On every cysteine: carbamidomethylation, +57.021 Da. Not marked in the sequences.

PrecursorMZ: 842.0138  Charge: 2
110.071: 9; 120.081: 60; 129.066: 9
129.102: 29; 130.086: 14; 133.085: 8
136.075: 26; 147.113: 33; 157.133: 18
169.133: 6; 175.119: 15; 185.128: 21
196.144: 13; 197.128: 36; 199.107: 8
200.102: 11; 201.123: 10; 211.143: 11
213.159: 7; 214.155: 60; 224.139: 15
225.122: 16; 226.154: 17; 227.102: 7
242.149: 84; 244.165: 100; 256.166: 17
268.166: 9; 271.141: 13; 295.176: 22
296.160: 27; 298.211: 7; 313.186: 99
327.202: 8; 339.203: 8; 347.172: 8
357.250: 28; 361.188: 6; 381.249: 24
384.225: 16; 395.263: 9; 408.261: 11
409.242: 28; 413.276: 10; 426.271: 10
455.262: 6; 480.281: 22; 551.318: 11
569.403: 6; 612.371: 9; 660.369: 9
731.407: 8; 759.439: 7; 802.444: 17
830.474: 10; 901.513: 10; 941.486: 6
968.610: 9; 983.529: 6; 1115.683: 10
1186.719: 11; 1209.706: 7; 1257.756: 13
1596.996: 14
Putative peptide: QLAIAAFAQSLLVIPK (secure)
Mods: none
Molecular formula: C80H135N19O20
Calculated mass: 1682.0131 Da
Intensity explained: 74%
Backbone bonds with an ion: 10 of 15
Specificity: one end was not made by the enzyme
Order taken from the database: Q1-L2, A8-L11, L12-V13
Matched peaks: 120.081 is immonium F, 129.102 is y1-H2O, 130.086 is y1-NH3, 147.113 is y1, 157.133 is internal-LA-CO, 185.128 is internal-LA, 200.102 is internal-AQ, 201.123 is internal-SL, 211.143 is internal-IP, 213.159 is internal-LV, 214.155 is a2, 224.139 is b2-H2O, 225.122 is b2-NH3, 226.154 is y2-H2O, 242.149 is b2, 244.165 is y2, 256.166 is internal-AIA, 295.176 is b3-H2O, 296.160 is b3-NH3, 298.211 is internal-LAI, 313.186 is b3, 327.202 is internal-AIAA, 347.172 is internal-FAQ, 357.250 is y3, 361.188 is internal-AAFA, 408.261 is b4-H2O, 409.242 is b4-NH3, 413.276 is internal-SLLV, 426.271 is b4, 480.281 is b5-NH3, 551.318 is b6-NH3, 569.403 is y5, 968.610 is y9, 983.529 is b10-H2O, 1115.683 is y10, 1186.719 is y11, 1209.706 is b12-H2O, 1257.756 is y12

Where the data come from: The study's record names Spodoptera frugiperda and Trichoplusia ni. Sample conditions: strain: Sf21; material: cells; extract: tryptic peptides, high pH reversed-phase prefractionated; method: MaxQuant Andromeda peak list, HCD FTMS. The digest was prepared with trypsin. Fragments with a clear isotope pattern were recalculated as singly charged ions.